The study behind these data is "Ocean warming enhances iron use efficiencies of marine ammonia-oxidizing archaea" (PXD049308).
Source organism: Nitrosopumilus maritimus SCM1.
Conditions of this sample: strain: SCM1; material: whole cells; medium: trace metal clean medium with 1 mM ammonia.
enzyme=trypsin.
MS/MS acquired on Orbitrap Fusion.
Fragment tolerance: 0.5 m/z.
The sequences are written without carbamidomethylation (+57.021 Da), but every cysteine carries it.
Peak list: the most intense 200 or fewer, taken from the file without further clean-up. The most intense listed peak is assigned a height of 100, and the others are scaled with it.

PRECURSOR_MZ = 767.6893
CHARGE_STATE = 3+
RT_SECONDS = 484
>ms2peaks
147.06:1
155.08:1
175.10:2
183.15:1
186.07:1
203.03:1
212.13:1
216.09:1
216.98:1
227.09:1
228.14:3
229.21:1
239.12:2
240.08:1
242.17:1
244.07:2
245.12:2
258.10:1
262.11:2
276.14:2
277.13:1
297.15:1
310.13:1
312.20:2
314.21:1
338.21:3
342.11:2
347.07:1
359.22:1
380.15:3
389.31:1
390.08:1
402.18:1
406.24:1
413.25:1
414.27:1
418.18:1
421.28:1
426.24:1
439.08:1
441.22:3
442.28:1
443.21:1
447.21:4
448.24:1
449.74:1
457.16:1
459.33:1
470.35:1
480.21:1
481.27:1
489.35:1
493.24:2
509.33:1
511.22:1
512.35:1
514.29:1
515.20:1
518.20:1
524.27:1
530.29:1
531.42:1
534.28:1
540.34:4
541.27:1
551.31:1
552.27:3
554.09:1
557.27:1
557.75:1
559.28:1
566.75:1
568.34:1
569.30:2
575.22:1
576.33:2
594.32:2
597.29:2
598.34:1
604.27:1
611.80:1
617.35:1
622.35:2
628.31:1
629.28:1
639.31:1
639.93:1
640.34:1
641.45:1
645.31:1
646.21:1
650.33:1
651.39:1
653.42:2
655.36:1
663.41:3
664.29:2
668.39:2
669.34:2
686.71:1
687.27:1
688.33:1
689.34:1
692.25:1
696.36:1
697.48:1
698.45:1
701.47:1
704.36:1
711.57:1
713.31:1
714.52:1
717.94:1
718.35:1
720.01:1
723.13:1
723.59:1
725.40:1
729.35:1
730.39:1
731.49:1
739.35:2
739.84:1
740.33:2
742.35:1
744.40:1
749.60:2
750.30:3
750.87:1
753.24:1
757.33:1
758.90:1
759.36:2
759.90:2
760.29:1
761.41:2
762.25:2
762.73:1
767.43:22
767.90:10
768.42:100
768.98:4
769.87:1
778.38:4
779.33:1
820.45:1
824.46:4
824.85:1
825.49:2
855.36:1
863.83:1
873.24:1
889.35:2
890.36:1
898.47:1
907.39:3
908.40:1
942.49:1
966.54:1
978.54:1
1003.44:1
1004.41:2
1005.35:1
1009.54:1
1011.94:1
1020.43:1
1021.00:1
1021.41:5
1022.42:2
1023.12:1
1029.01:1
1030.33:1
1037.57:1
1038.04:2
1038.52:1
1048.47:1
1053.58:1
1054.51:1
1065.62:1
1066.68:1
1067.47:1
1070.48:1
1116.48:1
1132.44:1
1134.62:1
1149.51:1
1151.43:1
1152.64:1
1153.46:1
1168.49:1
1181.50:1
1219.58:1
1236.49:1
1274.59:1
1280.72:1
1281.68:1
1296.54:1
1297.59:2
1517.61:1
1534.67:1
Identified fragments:
- 228.14: b(2)
- 262.11: y(2)
- 447.21: y(4)
- 448.24: y(4) 13C
- 551.31: b(5)-H2O
- 552.27: b(5)-NH3
- 559.28: y(5)-NH3
- 569.30: b(5)
- 576.33: y(5)
- 645.31: y(6)-H2O
- 650.33: b(6)-H2O
- 651.39: b(6)-NH3
- 663.41: y(6)
- 664.29: y(6) 13C
- 668.39: b(6)
- 739.35: y(14)++
- 778.38: y(7)
- 779.33: y(7) 13C
- 824.46: b(8)
- 907.39: y(8)
- 908.40: y(8) 13C
- 978.54: b(10)
- 1003.44: y(9)-H2O
- 1021.41: y(9)
- 1022.42: y(9) 13C
- 1037.57: y(20)++
- 1065.62: b(11)
- 1066.68: b(11) 13C
- 1132.44: y(10)-NH3
- 1149.51: y(10)
- 1152.64: b(12)
- 1153.46: b(12) 13C
- 1236.49: y(11)
- 1280.72: b(13)
- 1281.68: b(13) 13C
- 1534.67: y(15)
Top candidate: VKPEDVVGPGSSQNEDSEGKQD
ID confidence: very high, 99%
Modifications: none
Molecular formula: C93H149N27O41
Share of listed intensity explained: 17%
Taxon: Nitrosopumilus maritimus
Precursor neutral mass: 2300.046 Da